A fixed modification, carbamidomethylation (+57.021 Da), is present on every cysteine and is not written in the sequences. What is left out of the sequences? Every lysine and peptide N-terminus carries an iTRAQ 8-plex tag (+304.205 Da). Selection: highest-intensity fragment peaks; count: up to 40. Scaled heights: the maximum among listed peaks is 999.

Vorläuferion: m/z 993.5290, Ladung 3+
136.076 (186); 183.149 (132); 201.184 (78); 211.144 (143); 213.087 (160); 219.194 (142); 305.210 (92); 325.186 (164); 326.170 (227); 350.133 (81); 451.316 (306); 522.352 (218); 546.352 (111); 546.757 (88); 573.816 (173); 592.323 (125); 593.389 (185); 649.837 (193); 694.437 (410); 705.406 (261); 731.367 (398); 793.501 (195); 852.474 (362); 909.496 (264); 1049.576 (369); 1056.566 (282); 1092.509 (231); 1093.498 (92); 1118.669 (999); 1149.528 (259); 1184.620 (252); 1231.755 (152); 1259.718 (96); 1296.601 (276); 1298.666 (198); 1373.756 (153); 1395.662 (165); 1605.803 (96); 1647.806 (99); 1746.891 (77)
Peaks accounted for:
1092.51 y9
546.76 y9²⁺
1149.53 y10 +G
1296.60 y11 +F
1395.66 y12 +V
1605.80 y14 +PI
546.35 b3 +AAV
1049.58 b8
1259.72 b10 +PI
1373.76 b11 +N
325.19 int. PIN
326.17 int. DPI
305.21 whole tag
First choice: AAVTLSSDPINPIVFGPGPNEEFFR, probability 0.90
Mods: only the fixed ones | Elemental formula: C130[13C]7H208N33[15N]O40 | Theoretical neutral mass: 2977.5492 Da | Precursor mass error: +5.3 ppm | Bonds covered: 8 of 24 | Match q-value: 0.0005 | Measured neutral mass: 2977.565 Da

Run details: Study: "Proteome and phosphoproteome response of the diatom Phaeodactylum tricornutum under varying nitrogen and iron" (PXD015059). Taxon: Phaeodactylum tricornutum. Conditions of this sample: material: cells. Protein digestion was performed with trypsin. Spectra from LTQ Orbitrap Velos.